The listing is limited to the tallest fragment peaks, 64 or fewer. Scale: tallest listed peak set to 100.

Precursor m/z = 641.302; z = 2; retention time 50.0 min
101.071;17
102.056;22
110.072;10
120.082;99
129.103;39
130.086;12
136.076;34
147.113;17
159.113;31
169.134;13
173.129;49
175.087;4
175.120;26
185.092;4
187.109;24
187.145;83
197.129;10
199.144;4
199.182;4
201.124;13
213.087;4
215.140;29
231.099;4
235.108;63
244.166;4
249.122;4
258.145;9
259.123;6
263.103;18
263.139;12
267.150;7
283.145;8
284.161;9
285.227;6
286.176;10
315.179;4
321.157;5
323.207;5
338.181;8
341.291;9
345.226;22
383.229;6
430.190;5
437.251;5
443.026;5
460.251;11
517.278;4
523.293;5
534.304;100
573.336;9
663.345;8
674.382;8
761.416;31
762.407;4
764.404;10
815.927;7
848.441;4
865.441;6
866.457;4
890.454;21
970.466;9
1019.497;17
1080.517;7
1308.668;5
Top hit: DFEESTIDGIR
Certainty: 0.99
Not ruled out: -
Mods: none
Theoretical neutral mass: 1280.5885 Da
Intensity explained: 33%
Bonds covered: 8 of 10
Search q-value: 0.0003
Source protein: Uncharacterized protein (TPHV1_10076, A0A0B7GPN0)
Residues: 55-65
Neutral mass: 1280.589 Da
Order not fixed by the main ion series: D1-F2, G9-I10
Annotated peaks:
101.071;17 (unassigned)
102.056;22 (imm E)
110.072;10 (unassigned)
120.082;99 (imm F)
129.103;39 (unassigned)
130.086;12 (unassigned)
136.076;34 (unassigned)
147.113;17 (unassigned)
159.113;31 (unassigned)
169.134;13 (unassigned)
173.129;49 (unassigned)
175.087;4 (unassigned)
175.120;26 (y1)
185.092;4 (unassigned)
187.109;24 (unassigned)
187.145;83 (unassigned)
197.129;10 (unassigned)
199.144;4 (unassigned)
199.182;4 (unassigned)
201.124;13 (unassigned)
213.087;4 (unassigned)
215.140;29 (unassigned)
231.099;4 (unassigned)
235.108;63 (a2)
244.166;4 (unassigned)
249.122;4 (unassigned)
258.145;9 (unassigned)
259.123;6 (unassigned)
263.103;18 (b2)
263.139;12 (unassigned)
267.150;7 (unassigned)
283.145;8 (unassigned)
284.161;9 (unassigned)
285.227;6 (unassigned)
286.176;10 (unassigned)
315.179;4 (unassigned)
321.157;5 (unassigned)
323.207;5 (unassigned)
338.181;8 (unassigned)
341.291;9 (unassigned)
345.226;22 (y3)
383.229;6 (unassigned)
430.190;5 (unassigned)
437.251;5 (unassigned)
443.026;5 (unassigned)
460.251;11 (y4)
517.278;4 (unassigned)
523.293;5 (unassigned)
534.304;100 (unassigned)
573.336;9 (y5)
663.345;8 (unassigned)
674.382;8 (y6)
761.416;31 (y7)
762.407;4 (unassigned)
764.404;10 (unassigned)
815.927;7 (unassigned)
848.441;4 (unassigned)
865.441;6 (unassigned)
866.457;4 (unassigned)
890.454;21 (y8)
970.466;9 (unassigned)
1019.497;17 (y9)
1080.517;7 (unassigned)
1308.668;5 (unassigned)
Further peaks fit a co-eluting peptide: TLSVVVDNTPPKAEIETTEPVYR/4 at m/z 640.34, with 215.140 b2, 338.181 y2, 437.251 y3, 534.304 y4, 663.345 y5, 865.441 y7

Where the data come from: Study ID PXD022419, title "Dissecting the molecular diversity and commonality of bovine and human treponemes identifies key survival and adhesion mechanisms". Recorded for this sample: material: cell pellet. Cleavage enzyme: trypsin. MS/MS acquired on Q Exactive.